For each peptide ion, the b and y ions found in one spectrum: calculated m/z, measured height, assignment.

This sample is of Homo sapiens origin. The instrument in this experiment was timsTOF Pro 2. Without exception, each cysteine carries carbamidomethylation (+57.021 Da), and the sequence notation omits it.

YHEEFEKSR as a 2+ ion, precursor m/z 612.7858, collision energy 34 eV
301.130 : 605 "b2"
390.246 : 634 "y3"
430.172 : 384 "b3"
666.357 : 999 "y5"
795.400 : 509 "y6"
924.442 : 836 "y7"
963.421 : 423 "b7"
1050.453 : 183 "b8"

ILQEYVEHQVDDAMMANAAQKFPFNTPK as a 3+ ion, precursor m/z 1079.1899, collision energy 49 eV
244.166 : 466 "y2"
484.277 : 157 "b4"
606.325 : 409 "y5"
647.340 : 128 "b5"
703.377 : 428 "y6"
717.380 : 447 "y13^2"
735.349 : 999 "b12^2"
746.408 : 338 "b6"
770.868 : 323 "b13^2"
836.388 : 357 "b14^2"
850.446 : 247 "y7"
875.451 : 228 "b7"
937.427 : 414 "b16^2"
941.453 : 90 "y17^2"
978.541 : 205 "y8"
1029.967 : 376 "b18^2"
1106.599 : 214 "y9"
1112.530 : 304 "y20^2"
1177.636 : 490 "y10"
1181.059 : 247 "y21^2"
1248.674 : 62 "y11"
1267.096 : 366 "b22^2"
1362.716 : 114 "y12"
1376.646 : 328 "y24^2"
1469.691 : 90 "b12"

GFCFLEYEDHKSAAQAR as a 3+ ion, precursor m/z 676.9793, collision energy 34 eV
205.097 : 336 "b2"
365.128 : 302 "b3"
366.212 : 512 "y7^2"
374.215 : 210 "y3"
434.741 : 474 "y8^2"
445.252 : 264 "y4"
512.196 : 491 "b4"
516.289 : 256 "y5"
556.776 : 525 "y10^2"
603.321 : 260 "y6"
625.280 : 122 "b5"
638.307 : 533 "y11^2"
702.829 : 999 "y12^2"
731.416 : 97 "y7"
759.371 : 839 "y13^2"
832.905 : 575 "y14^2"
868.475 : 294 "y8"
892.391 : 155 "b15^2"
912.920 : 353 "y15^2"
983.502 : 126 "y9"
1112.544 : 38 "y10"
1275.608 : 256 "y11"
1404.650 : 38 "y12"

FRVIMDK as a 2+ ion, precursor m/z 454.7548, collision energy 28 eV
262.140 : 309 "y2"
304.177 : 999 "b2"
393.180 : 264 "y3"
403.245 : 271 "b3"
506.264 : 148 "y4"
516.329 : 548 "b4"
605.333 : 451 "y5"
647.370 : 690 "b5"
762.397 : 522 "b6"

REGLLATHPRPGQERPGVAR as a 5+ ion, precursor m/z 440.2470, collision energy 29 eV
328.204 : 846 "y6^2"
343.172 : 486 "b3"
345.224 : 446 "y3"
402.246 : 233 "y4"
456.257 : 533 "b4"
499.299 : 999 "y5"
533.791 : 453 "y10^2"
569.341 : 500 "b5"
640.378 : 400 "b6"
643.360 : 373 "b12^2"
660.368 : 380 "y12^2"
741.425 : 320 "b7"
779.422 : 619 "y14^2"
975.537 : 246 "b9"